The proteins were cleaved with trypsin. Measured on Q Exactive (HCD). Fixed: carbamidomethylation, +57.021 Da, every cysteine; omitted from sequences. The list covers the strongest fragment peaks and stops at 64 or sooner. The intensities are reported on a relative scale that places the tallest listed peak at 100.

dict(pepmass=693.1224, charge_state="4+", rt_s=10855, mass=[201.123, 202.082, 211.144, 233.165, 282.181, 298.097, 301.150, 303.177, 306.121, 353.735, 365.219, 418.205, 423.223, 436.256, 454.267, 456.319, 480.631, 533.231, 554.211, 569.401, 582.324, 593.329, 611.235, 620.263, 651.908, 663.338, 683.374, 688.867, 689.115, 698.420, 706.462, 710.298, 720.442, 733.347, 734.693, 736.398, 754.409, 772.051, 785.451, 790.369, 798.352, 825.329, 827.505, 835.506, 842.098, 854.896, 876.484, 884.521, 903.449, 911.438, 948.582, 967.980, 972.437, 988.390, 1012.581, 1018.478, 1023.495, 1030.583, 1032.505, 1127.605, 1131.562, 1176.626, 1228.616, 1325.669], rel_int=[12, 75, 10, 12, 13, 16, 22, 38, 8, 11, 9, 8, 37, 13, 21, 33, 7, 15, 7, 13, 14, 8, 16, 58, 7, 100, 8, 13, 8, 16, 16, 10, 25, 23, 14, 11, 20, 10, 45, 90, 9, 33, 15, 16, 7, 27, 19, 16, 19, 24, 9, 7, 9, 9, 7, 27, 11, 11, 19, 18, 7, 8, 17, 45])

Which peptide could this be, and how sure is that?
HCQQGVDYQTIHAGLLIEHLPLVK (99%)

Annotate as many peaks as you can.
456.319 → y(4)
825.329 → b(7)
854.896 → b(15) 2+
720.442 → y(13) 2+
911.438 → b(16) 2+
1032.505 → b(18) 2+
706.462 → y(6)
611.235 → b(5)
835.506 → y(7)
298.097 → b(2)
827.505 → y(15) 2+
569.401 → y(5)
688.867 → parent-NH3 4+
353.735 → y(6) 2+
1023.495 → b(18)-H2O 2+
1030.583 → y(18) 2+
710.298 → b(6)
772.051 → b(20) 3+
948.582 → y(8)
798.352 → b(14) 2+
988.390 → b(8)
689.115 → parent-NH3 4+ iso1
306.121 → b(5) 2+
842.098 → b(22) 3+
967.980 → b(17) 2+
554.211 → b(4)
651.908 → y(12) 2+
480.631 → y(13) 3+

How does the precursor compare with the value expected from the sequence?
The calculated value is m/z 693.1181, and the resulting error is +6.2 ppm.

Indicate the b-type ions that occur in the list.
b2, b4, b5, b6, b7, b8, b14, b15, b16, b17, b18, b20 and b22.

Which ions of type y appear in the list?
y4, y5, y6, y7, y8, y12, y13, y15 and y18.

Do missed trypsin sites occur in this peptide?
No.